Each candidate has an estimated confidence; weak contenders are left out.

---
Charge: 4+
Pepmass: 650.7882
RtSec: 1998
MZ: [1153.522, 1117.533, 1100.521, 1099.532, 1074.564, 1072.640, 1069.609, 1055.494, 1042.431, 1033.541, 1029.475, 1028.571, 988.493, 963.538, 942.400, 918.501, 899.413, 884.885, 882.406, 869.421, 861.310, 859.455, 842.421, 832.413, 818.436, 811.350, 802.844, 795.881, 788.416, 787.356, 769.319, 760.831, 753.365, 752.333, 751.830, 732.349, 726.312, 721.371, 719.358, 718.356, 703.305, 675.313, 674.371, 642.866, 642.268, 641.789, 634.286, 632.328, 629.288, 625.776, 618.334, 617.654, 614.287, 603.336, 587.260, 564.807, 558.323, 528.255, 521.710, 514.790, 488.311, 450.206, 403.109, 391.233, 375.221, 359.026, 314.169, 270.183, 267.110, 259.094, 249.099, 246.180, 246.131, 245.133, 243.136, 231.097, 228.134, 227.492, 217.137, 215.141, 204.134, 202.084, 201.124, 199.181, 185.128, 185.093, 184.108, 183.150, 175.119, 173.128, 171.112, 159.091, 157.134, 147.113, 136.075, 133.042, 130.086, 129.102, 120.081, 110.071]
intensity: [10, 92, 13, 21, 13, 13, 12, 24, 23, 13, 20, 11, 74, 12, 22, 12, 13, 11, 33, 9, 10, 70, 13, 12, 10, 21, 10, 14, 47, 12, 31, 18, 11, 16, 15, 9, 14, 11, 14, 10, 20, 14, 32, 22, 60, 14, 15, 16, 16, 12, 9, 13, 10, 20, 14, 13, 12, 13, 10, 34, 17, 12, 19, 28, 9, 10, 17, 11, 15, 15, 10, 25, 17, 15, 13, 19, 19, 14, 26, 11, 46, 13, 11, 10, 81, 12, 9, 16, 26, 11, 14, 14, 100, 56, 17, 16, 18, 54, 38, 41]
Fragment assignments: 147.113 (y1); 204.134 (y2); 634.286 (y5); 899.413 (y7); 450.206 (y7²⁺); 760.831 (y13²⁺); 811.350 (y14²⁺); 884.885 (y15²⁺); 558.323 (b5); 718.356 (b6); 832.413 (b7); 787.356 (b14²⁺); 129.102 (y1-H2O); 130.086 (y1-NH3); 751.830 (y13-H2O²⁺); 802.844 (y14-NH3²⁺); 110.071 (imm(H)); 120.081 (imm(F)); 133.042 (imm(C(cam))); 159.091 (imm(W)); 752.333 (y13-H2O²⁺ 13C)
Best hit: KTQTVC(cam)NFTDGALVQHQEWDGK and a calcium ion in place of two protons (+37.947 Da), position not fixed by the fragments
Confidence in the match: tentative, 40%
Neutral mass: 2599.124 Da

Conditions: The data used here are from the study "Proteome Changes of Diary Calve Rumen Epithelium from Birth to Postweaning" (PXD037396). The sample under study is from Bos taurus. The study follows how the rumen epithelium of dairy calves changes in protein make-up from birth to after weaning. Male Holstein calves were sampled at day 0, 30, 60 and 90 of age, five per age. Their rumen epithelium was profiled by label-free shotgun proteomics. Conditions of this sample: strain: Holstein; material: rumen epithelium. Enzyme: trypsin. Peptides were fragmented with HCD and the spectra were recorded on Q Exactive HF.